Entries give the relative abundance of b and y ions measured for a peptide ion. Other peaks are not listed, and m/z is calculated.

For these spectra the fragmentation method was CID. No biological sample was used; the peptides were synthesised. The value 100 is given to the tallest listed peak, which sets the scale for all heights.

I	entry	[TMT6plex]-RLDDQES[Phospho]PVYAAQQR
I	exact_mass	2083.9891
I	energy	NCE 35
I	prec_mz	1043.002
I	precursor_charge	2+
m/z	Height	assignment
386.271	5	b1
431.236	4	y3
466.751	2	y8++
499.355	5	b2
502.273	5	y4
550.250	2	y9++
573.310	16	y5
614.382	54	b3
625.784	3	b8++
675.319	4	b9++
678.801	2	y11++
729.409	86	b4
736.374	17	y6
792.369	3	b11++
793.828	7	y13++
835.442	4	y7
850.370	5	y14++
857.468	13	b5
891.917	6	b13++
932.495	88	y8
955.946	14	b14++
986.510	100	b6
1099.493	15	y9
1153.509	3	b7
1228.536	3	y10
1250.562	1	b8
1349.630	7	b9
1356.594	7	y11
1471.621	25	y12
1512.693	7	b10
1583.730	6	b11
1586.648	1	y13
1654.768	2	b12
1699.732	4	y14
1782.826	2	b13
1910.885	2	b14
$$$$

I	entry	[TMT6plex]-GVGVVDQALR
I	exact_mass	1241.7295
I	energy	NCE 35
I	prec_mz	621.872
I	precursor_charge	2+
m/z	Height	assignment
175.119	2	y1
287.192	7	b1
288.203	2	y2
359.240	3	y3
386.260	7	b2
443.282	6	b3
487.299	90	y4
542.350	19	b4
602.326	6	y5
641.418	13	b5
701.394	6	y6
756.445	100	b6
800.462	2	y7
857.484	16	y8
884.504	6	b7
955.541	9	b8
956.552	8	y9
1068.625	11	b9
$$$$

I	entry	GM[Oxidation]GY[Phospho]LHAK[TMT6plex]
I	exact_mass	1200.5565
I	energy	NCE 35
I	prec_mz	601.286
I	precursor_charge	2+
m/z	Height	assignment
205.064	2	b2
262.086	2	b3
349.232	2	y4++
376.276	73	y1
378.133	4	b6++
447.313	60	y2
470.746	11	y5++
499.257	72	y6++
505.115	19	b4
572.775	13	y7++
584.372	100	y3
618.199	9	b5
697.456	27	y4
755.258	22	b6
826.295	22	b7
997.507	6	y6
$$$$

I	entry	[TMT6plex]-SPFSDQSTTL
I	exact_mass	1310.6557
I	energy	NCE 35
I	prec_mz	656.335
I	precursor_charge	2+
m/z	Height	assignment
233.150	40	y2
317.202	30	b1
421.229	10	y4
549.288	10	y5
561.323	30	b3
751.347	20	y7
891.441	40	b6
978.473	30	b7
995.468	40	y9
1079.521	100	b8
$$$$